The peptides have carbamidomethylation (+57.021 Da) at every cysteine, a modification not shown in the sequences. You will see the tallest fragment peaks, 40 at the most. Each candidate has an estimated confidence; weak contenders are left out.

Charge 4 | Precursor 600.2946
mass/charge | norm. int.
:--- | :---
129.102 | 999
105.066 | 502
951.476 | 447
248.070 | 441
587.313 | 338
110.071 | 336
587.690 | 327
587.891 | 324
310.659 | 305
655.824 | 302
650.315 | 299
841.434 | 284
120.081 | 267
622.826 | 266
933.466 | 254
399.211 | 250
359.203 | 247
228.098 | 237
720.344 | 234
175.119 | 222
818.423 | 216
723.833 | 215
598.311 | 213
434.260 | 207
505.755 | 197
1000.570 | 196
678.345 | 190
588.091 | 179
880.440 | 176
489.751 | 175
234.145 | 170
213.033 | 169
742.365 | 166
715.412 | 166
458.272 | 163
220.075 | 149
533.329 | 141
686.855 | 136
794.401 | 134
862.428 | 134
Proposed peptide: FKEASTM[+15.9949]TNQAESEIKEVPSR - 90%
Mods: oxidation on M7
Calculated mass: 2397.1482 Da
Precursor mass error: +0.5 ppm
Protein's organism: Homo sapiens
Observed mass: 2397.149 Da
Residues the ladder does not order: F1-M7, T8-N9, A11-I15, P19-S20
Fragment annotation: {"y1": 175.119, "y3": 359.203, "y4": 458.272, "y5": 587.313, "y6": 715.412, "y11(2+)": 622.826, "y12(2+)": 686.855, "y14(2+)": 794.401, "y12-17(2+)": 678.345, "imm(F)": 120.081}

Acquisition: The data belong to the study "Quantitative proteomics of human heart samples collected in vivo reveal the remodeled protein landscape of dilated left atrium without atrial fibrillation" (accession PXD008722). Taxon: Homo sapiens. The proteins were cleaved with trypsin. Instrument = Q Exactive; fragmentation = HCD.